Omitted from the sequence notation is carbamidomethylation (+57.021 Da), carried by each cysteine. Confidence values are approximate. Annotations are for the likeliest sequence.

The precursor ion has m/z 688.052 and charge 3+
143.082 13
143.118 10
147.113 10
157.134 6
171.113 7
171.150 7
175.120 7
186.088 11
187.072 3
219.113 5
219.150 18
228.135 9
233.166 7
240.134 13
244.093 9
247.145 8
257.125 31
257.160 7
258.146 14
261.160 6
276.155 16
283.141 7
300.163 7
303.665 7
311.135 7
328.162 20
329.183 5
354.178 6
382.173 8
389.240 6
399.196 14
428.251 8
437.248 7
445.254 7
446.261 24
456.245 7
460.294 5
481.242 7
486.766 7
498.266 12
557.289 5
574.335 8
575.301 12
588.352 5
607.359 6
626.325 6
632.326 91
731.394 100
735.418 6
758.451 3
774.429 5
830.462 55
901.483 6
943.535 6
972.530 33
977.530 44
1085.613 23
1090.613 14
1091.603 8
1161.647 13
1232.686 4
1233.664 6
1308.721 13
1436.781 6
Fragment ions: 143.082 -> b2+, 143.118 -> int AV-CO, 147.113 -> y1+, 171.113 -> int AV, 186.088 -> int AN, 187.072 -> int GE, 219.113 -> int FA, 219.150 -> int FV-CO, 228.135 -> int VQ, 233.166 -> int LF-CO, 244.093 -> int GEG, 247.145 -> int FV, 257.125 -> b3+, 257.160 -> int QK, 258.146 -> y2-H2O+, 261.160 -> int LF, 276.155 -> y2+, 311.135 -> b4-NH3+, 328.162 -> b4+, 382.173 -> b5-NH3+, 389.240 -> y3+, 399.196 -> b5+, 428.251 -> y4-H2O+, 446.261 -> y4+, 460.294 -> int KFAL, 481.242 -> b6-NH3+, 486.766 -> b10++, 498.266 -> b6+, 557.289 -> y5-H2O+, 575.301 -> y5+, 626.325 -> b7+, 632.326 -> y6+, 731.394 -> y7+, 735.418 -> b15-H2O++, 774.429 -> y14-NH3++, 830.462 -> y8+, 901.483 -> b9+, 972.530 -> b10+, 977.530 -> y9+, 1085.613 -> b11+, 1090.613 -> y10+, 1161.647 -> y11+, 1232.686 -> b12+, 1308.721 -> y12+
Putative peptide: AANAAVQKFALFVVGEGIEK (confidence 0.99)
Molecular formula: C95H152N24O27
Cleavages seen: 18 of 19
Observed mass: 2061.134 Da

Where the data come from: The sample was sourced from Burkholderia sp. H5.7(2011). Cell pellets lysed in SDS buffer with freeze-thaw and bead beating; SDS-PAGE lanes cut into four sections, in-gel trypsin digestion; nanoLC C18 60 min gradient, Q Exactive HF data-dependent MS/MS; three technical replicates. Recorded for this sample: strain: SRS-46; genome: SAMN08567954; material: cells; treatment: uranyl nitrate; dose: 1000 µM uranium; time: 1 day; medium: 4 M medium with 0.04% yeast extract. Proteins were cut into peptides with trypsin.